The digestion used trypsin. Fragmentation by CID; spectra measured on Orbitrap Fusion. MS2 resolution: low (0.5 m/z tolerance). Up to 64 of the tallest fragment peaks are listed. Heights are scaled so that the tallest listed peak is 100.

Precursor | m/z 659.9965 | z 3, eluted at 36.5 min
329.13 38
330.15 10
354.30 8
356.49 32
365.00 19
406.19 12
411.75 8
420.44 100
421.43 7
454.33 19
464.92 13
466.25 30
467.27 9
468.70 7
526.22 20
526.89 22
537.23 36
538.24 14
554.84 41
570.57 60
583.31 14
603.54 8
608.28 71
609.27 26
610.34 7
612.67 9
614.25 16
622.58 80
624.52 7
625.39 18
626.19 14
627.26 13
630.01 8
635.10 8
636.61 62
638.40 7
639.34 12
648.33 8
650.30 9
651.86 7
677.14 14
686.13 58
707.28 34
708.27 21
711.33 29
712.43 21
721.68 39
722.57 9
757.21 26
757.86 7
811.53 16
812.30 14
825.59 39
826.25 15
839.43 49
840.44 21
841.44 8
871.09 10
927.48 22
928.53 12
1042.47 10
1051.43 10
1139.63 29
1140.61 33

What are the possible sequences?
(tmt)-SHEQQPDGYVAAHPGR 99%

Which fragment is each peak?
329.13 [y3] | 354.30 [y7(2+)] | 356.49 [b4(2+)] | 420.44 [b5(2+)] | 454.33 [b2] | 466.25 [y4] | 467.27 [y4 13C] | 468.70 [b6(2+)] | 526.22 [b7(2+)] | 537.23 [y5] | 538.24 [y5 13C] | 554.84 [b8(2+) or y15(3+)] | 570.57 [y11(2+)] | 583.31 [b3] | 608.28 [y6] | 609.27 [y6 13C] | 625.39 [y12-H2O(2+)] | 636.61 [b9(2+)] | 686.13 [b10(2+)] | 707.28 [y7] | 708.27 [y7 13C] | 711.33 [b4] | 721.68 [b11(2+)] | 825.59 [b13(2+)] | 839.43 [b5] | 840.44 [b5 13C] | 927.48 [y9] | 928.53 [y9 13C] | 1042.47 [y10] | 1051.43 [b7] | 1139.63 [y11]

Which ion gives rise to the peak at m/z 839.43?
The m/z 839.43 peak is b5, meaning the first 5 residues (SHEQQ), charge 1+.

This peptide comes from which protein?
Serine/threonine-protein phosphatase (PAPYR_3563, A0ABQ8US54), residues 476 to 491.

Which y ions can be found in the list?
y3, y4, y5, y6, y7, y9, y10 and y11.